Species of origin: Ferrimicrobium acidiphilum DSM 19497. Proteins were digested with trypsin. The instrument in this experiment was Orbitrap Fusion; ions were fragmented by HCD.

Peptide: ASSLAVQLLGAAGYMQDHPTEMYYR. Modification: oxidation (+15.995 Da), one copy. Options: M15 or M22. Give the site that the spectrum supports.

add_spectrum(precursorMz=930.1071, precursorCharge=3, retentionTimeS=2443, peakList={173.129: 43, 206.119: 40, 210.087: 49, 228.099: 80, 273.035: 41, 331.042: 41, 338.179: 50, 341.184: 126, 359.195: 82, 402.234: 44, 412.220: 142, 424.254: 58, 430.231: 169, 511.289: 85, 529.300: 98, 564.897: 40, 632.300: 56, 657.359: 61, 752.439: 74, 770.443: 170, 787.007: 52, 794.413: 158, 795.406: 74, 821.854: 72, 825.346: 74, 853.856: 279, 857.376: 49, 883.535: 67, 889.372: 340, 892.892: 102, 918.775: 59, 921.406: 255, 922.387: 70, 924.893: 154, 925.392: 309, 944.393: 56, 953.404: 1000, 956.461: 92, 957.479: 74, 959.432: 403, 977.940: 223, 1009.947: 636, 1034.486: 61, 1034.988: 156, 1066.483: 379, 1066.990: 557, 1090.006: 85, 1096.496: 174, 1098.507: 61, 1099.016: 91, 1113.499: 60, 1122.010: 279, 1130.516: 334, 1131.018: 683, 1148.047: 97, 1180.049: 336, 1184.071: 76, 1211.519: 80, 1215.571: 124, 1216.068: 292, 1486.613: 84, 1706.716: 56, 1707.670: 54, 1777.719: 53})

Modification site M15, peptide ASSLAVQLLGAAGYM[Oxidation]QDHPTEMYYR. Supporting ion data: y7 at 959.432, y8 at 1096.496 and y9 at 1211.519. Fit: M15, not M22.

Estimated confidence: firm, 99%
Fragment ions: 953.404 -> y16 2+ | 1131.018 -> y19 2+ M+1 | 1009.947 -> y17 2+ | 1066.990 -> y18 2+ M+1 | 959.432 -> y7 | 1066.483 -> y18 2+ | 889.372 -> y14 2+ | 1180.049 -> y20 2+ | 1130.516 -> y19 2+ | 925.392 -> y15 2+ M+1 | 1216.068 -> y21 2+ M+1 | 853.856 -> y13 2+ | 1122.010 -> y19-NH3 2+ | 921.406 -> y16-CH4SO 2+ | 977.940 -> y17-CH4SO 2+ | 1096.496 -> y8 | 770.443 -> b8 | 430.231 -> b5 | 924.893 -> y15 2+ | 412.220 -> b5-H2O | 341.184 -> b4-H2O | 1215.571 -> y21 2+ | 892.892 -> y15-CH4SO 2+ | 529.300 -> b6 | 1148.047 -> y20-CH4SO 2+ | 511.289 -> b6-H2O | 1486.613 -> y11 | 359.195 -> b4 | 1211.519 -> y9 | 228.099 -> b3-H2O | 752.439 -> b8-H2O | 825.346 -> y12 2+ | 821.854 -> y13-CH4SO 2+ | 883.535 -> b9 | 1034.486 -> y18-CH4SO 2+ | 657.359 -> b7 | 1706.716 -> y13 | 944.393 -> y16-H2O 2+ | 1777.719 -> y14 | 338.179 -> y2 | 857.376 -> y14-CH4SO 2+ | 402.234 -> a5